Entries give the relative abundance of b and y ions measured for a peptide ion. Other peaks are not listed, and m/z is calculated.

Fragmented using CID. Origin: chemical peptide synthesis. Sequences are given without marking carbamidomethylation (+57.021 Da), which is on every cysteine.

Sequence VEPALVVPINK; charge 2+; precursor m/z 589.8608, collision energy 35
229.118	3	b2
471.293	12	y4
475.805	100	y9^2+
510.292	6	b5
570.361	9	y5
609.361	6	b6
669.429	9	y6
708.429	10	b7
782.513	4	y7
950.603	15	y9

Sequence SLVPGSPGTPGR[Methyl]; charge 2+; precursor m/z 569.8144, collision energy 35
201.123	3	b2
300.192	7	b3
343.209	2	y3
420.222	100	y9^2+
469.756	8	y10^2+
541.298	13	b6
598.331	7	y6
796.420	2	b9
839.437	27	y9

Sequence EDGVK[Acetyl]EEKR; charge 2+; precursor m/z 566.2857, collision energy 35
175.119	7	y1
286.140	10	b5^2+
302.098	3	b3
303.214	35	y2
350.661	2	b6^2+
366.206	9	y5^2+
401.167	2	b4
415.182	2	b7^2+
415.740	6	y6^2+
432.257	10	y3
444.251	100	y7^2+
479.230	4	b8^2+
501.764	22	y8^2+
561.299	9	y4
571.272	1	b5
700.315	3	b6
731.405	27	y5
829.357	11	b7
830.473	6	y6
887.495	6	y7
957.452	2	b8
1002.521	5	y8

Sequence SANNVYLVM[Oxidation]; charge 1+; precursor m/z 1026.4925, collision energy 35
378.206	3	y3
486.231	12	b5
541.269	31	y4
640.337	3	y5
649.294	15	b6
754.380	2	y6
762.378	34	b7
861.446	100	b8
868.423	3	y7